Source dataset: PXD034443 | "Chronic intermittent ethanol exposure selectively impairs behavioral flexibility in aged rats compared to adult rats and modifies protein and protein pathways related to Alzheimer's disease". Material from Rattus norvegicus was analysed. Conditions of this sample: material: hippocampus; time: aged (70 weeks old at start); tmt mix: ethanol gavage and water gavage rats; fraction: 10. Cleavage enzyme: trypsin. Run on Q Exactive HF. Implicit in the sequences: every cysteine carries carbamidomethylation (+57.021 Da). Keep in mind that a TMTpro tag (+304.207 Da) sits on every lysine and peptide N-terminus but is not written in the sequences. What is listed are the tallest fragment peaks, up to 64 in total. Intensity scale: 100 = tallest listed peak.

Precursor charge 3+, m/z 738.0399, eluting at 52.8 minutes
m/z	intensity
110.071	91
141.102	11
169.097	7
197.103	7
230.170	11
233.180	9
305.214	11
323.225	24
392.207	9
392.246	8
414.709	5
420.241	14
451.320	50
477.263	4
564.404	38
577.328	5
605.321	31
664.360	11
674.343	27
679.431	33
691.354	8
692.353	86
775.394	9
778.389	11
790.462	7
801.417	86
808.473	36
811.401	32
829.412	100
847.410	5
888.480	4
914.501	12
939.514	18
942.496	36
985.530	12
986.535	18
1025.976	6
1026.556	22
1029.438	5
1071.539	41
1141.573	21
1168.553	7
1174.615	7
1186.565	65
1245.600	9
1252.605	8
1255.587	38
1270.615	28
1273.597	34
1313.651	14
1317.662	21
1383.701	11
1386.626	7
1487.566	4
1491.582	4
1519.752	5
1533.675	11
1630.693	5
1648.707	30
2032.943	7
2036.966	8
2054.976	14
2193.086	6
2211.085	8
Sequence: DGQSHLEDSMEDLK (prob. 0.99)
Modifications: only the fixed ones
Calculated mass: 2211.0975 Da
Bonds covered: 13 of 13
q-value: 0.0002
Protein's organism: Rattus norvegicus
Peak labels:
H immonium 110.071
whole tag 305.214
a1+ 392.246
b1+ 420.241
y1+ 451.320
b2+ 477.263
y2+ 564.404
a3+ 577.328
b3+ 605.321
a4+ 664.360
b4-H2O+ 674.343
y3+ 679.431
b4+ 692.353
y4-H2O+ 790.462
a5+ 801.417
y4+ 808.473
b5-H2O+ 811.401
b5+ 829.412
a6+ 914.501
y5+ 939.514
b6+ 942.496
b7+ 1071.539
y7+ 1141.573
b8-H2O+ 1168.553
b8+ 1186.565
a9+ 1245.600
y8-H2O+ 1252.605
b9-H2O+ 1255.587
y8+ 1270.615
b9+ 1273.597
y9+ 1383.701
b10-H2O+ 1386.626
b11+ 1533.675
b12-H2O+ 1630.693
b12+ 1648.707